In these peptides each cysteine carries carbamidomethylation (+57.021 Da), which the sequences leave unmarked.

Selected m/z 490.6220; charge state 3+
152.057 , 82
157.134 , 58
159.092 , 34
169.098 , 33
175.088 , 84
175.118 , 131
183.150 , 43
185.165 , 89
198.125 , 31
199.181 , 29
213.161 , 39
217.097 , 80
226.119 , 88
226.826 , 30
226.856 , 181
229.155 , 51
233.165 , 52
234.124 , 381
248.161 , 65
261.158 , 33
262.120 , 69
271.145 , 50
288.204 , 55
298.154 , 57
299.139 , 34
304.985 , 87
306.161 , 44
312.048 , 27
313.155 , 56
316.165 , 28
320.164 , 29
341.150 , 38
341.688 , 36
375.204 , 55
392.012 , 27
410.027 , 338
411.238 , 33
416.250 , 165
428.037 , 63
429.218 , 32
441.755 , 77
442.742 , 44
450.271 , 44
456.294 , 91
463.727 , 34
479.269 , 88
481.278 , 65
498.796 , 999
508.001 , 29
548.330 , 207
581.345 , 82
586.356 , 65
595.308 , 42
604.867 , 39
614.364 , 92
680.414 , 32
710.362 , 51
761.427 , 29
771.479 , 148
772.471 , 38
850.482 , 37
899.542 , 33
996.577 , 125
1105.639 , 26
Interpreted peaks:
int. PA 169.098
int. LV-CO 185.165
int. PQ-CO 198.125
int. LV 213.161
int. PQ 226.119
int. FL-CO 233.165
a2 234.124
y2 248.161
int. FL 261.158
b2 262.120
b3 375.204
int. PQGK 411.238
y4 416.250
y9-NH3^2 441.755
y9^2 450.271
y10^2 498.796
y11^2 548.330
int. PQGKAV 581.345
y6 586.356
y12^2 604.867
y8 771.479
y9 899.542
y10 996.577
Possible peptides:
* NFLVPQGKAVPATK (confidence 0.99)
Molecular formula: C68H112N18O18 | Precursor mass error: +2.7 ppm | Share of listed intensity explained: 54% | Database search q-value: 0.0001 | From protein: Large ribosomal subunit protein bL9 (rplI, P0A7R3) | Position in protein: 28-41

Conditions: The sample is from Escherichia coli. Sample conditions: material: cells. Protease: trypsin. The spectra were recorded with HCD fragmentation.